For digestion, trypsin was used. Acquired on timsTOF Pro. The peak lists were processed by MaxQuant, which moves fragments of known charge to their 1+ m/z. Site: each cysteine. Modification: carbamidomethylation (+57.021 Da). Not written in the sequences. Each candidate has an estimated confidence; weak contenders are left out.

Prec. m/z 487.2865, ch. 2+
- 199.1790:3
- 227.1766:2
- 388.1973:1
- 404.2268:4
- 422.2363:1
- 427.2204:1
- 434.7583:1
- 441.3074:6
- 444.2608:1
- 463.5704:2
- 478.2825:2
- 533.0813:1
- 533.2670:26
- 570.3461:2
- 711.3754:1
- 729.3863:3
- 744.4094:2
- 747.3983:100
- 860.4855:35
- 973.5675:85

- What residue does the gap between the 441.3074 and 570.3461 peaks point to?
  Difference 129.0387, in line with glutamate (E) (residue mass 129.0426).

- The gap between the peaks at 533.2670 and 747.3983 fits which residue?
  The residue matching the gap of 214.1313 is lysine (K) with hydroxyisobutyrylation, residue mass 214.1317.

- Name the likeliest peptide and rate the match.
  IIK[hydroxyisobutyryl]ETQR 90%

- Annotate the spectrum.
  404.2268: y3
533.2670: y4
747.3983: y5
860.4855: y6
227.1766: b2
441.3074: b3
570.3461: b4
729.3863: y5-18
422.2363: y6-17^2
199.1790: a2
478.2825: precursor-18^2
973.5675: precursor

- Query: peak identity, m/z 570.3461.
  m/z 570.3461 is labelled b4, which refers to the first 4 residues (IIKE), charge 1+.

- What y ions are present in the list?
  y3, y4, y5 and y6.